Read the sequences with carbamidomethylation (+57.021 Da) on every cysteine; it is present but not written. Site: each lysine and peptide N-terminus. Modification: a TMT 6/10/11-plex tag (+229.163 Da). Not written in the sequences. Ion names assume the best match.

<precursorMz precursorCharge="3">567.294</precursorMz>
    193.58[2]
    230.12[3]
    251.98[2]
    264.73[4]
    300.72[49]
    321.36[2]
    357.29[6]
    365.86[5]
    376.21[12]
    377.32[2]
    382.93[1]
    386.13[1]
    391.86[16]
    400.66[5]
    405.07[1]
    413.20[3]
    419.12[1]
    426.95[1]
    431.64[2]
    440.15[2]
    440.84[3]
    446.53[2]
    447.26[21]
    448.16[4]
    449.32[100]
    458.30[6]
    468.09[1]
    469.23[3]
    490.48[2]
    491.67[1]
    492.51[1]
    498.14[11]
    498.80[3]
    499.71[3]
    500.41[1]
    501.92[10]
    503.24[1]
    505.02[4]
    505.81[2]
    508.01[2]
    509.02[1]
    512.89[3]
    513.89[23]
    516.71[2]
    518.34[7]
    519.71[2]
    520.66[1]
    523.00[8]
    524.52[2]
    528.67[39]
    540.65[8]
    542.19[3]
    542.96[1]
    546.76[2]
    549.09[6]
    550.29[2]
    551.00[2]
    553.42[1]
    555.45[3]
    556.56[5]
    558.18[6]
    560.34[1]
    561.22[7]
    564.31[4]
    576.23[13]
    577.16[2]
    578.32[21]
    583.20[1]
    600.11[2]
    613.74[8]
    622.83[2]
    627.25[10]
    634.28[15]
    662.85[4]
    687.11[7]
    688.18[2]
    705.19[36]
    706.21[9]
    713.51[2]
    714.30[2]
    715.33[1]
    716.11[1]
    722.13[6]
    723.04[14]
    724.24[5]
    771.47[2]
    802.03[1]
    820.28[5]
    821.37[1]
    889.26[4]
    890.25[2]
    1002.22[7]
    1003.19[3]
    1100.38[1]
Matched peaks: 376.21 is y1 +K, 447.26 is y2 +A, 576.23 is y3 +E, 705.19 is y4 +E, 820.28 is y5 +D, 300.72 is b3++ +RVD, 440.84 is b5++ +LS[+79.9663], 498.14 is b6++ +D, 627.25 is b8++ +EE, 662.85 is b9++ +A, 501.92 is y7-H3PO4++, 391.86 is b5-H3PO4++, 449.32 is b6-H3PO4++, 513.89 is b7-H3PO4++, 578.32 is b8-H3PO4++, 613.74 is b9-H3PO4++, 377.32 is y1 isotope, 448.16 is y2 isotope, 577.16 is y3 isotope, 706.21 is y4 isotope, 821.37 is y5 isotope
Top hit: RVDLS[+79.9663]DEEAK - very strong
Modifications: phosphorylation on S5 | Molecular formula: C63[13C]8H121N16[15N]2O27P | Calculated monoisotopic mass: 1698.8595 Da | Source protein: DNA polymerase delta subunit 3 (Pold3, Q9EQ28) | Species: Mus musculus | Neutral mass: 1698.860 Da | Residues whose order the peaks leave open: R1-D3, L4-S5

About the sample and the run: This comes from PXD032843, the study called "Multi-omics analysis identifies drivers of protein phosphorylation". The sample originates from Mus musculus. Conditions of this sample: strain: Collaborative Cross strains (mixed in multiplex); material: liver; treatment: fasted 6 hours; extract: Fe-NTA phosphopeptide enrichment; multiplexed samples: male and female mice of 58 Collaborative Cross strains plus pooled reference. Digestion enzyme: trypsin. Which fragmentation method? CID. Expect fragment mass errors of up to 0.5 m/z.